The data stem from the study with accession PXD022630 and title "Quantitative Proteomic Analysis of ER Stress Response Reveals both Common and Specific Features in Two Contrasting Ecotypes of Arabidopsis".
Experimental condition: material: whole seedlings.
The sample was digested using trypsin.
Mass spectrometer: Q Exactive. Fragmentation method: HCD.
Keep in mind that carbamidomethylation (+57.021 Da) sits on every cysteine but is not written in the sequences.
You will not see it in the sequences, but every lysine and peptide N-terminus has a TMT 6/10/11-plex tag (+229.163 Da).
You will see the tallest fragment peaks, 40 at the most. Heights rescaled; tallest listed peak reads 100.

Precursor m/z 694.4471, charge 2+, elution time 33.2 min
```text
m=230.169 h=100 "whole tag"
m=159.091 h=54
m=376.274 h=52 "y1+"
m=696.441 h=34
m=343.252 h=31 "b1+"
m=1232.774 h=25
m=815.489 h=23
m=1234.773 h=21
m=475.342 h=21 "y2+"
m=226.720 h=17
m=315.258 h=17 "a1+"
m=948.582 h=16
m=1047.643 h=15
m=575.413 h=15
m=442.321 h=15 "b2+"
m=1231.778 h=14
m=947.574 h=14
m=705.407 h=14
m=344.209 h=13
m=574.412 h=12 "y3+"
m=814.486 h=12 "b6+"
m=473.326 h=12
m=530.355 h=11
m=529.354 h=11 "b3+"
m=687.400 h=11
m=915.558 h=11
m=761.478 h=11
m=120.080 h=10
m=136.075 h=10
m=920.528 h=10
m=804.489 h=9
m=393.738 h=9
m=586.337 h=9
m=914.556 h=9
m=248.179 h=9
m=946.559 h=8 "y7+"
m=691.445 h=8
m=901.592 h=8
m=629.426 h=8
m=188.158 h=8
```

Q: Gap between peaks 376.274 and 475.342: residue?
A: The peaks are 99.068 apart, matching valine (V) with residue mass 99.068.

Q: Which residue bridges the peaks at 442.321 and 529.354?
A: Taking the difference yields 87.033, in agreement with serine (S), residue mass 87.032.

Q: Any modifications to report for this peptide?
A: No, there is none to report.

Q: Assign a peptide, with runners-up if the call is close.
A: LVSVADVVK, 0.99